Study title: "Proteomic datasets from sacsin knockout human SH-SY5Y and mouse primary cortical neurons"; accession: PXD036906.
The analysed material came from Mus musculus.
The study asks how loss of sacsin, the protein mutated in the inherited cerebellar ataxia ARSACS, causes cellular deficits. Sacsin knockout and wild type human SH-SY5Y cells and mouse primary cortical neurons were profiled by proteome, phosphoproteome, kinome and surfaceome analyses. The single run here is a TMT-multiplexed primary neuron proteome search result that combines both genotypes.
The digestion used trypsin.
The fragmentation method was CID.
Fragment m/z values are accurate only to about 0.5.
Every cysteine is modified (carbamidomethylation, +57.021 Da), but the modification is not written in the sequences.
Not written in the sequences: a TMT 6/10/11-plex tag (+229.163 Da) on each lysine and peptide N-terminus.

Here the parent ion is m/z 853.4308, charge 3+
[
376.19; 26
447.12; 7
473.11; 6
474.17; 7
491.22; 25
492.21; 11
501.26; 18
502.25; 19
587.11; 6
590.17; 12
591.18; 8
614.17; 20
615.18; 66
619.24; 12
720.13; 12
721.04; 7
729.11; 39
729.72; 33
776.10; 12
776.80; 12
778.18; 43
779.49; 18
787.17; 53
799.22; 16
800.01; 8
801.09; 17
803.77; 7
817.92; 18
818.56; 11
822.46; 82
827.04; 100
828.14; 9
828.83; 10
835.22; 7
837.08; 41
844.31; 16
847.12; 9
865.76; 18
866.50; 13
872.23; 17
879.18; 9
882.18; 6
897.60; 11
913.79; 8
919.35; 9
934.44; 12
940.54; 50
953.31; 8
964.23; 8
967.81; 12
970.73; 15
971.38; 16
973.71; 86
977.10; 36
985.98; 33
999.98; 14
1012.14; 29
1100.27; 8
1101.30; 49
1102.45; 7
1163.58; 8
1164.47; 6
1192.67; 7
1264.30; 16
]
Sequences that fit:
#1 NQALNTDN[Deamidated]YGHDLASVQALQR (0.20)
#2 N[Deamidated]QALNTDNYGHDLASVQALQR (0.15)
These differ only in where the modification sits.
Measured neutral mass: 2557.271 Da
Peaks accounted for (best match):
[
376.19; 26 [none]
447.12; 7 [none]
473.11; 6 [none]
474.17; 7 [none]
491.22; 25 [none]
492.21; 11 [none]
501.26; 18 [none]
502.25; 19 [none]
587.11; 6 [none]
590.17; 12 [none]
591.18; 8 [none]
614.17; 20 [none]
615.18; 66 [y5]
619.24; 12 [y11 2+]
720.13; 12 [none]
721.04; 7 [none]
729.11; 39 [y13 2+]
729.72; 33 [none]
776.10; 12 [none]
776.80; 12 [none]
778.18; 43 [none]
779.49; 18 [none]
787.17; 53 [b12 2+ or y14 2+]
799.22; 16 [none]
800.01; 8 [none]
801.09; 17 [y7]
803.77; 7 [none]
817.92; 18 [none]
818.56; 11 [none]
822.46; 82 [none]
827.04; 100 [none]
828.14; 9 [none]
828.83; 10 [none]
835.22; 7 [none]
837.08; 41 [none]
844.31; 16 [y15 2+ or b13 2+]
847.12; 9 [none]
865.76; 18 [none]
866.50; 13 [none]
872.23; 17 [y8]
879.18; 9 [b14 2+]
882.18; 6 [none]
897.60; 11 [none]
913.79; 8 [b15-H2O 2+]
919.35; 9 [none]
934.44; 12 [none]
940.54; 50 [none]
953.31; 8 [none]
964.23; 8 [none]
967.81; 12 [none]
970.73; 15 [none]
971.38; 16 [none]
973.71; 86 [none]
977.10; 36 [none]
985.98; 33 [none]
999.98; 14 [none]
1012.14; 29 [none]
1100.27; 8 [y10]
1101.30; 49 [b8]
1102.45; 7 [b8 iso1]
1163.58; 8 [none]
1164.47; 6 [none]
1192.67; 7 [b20 2+]
1264.30; 16 [b9]
]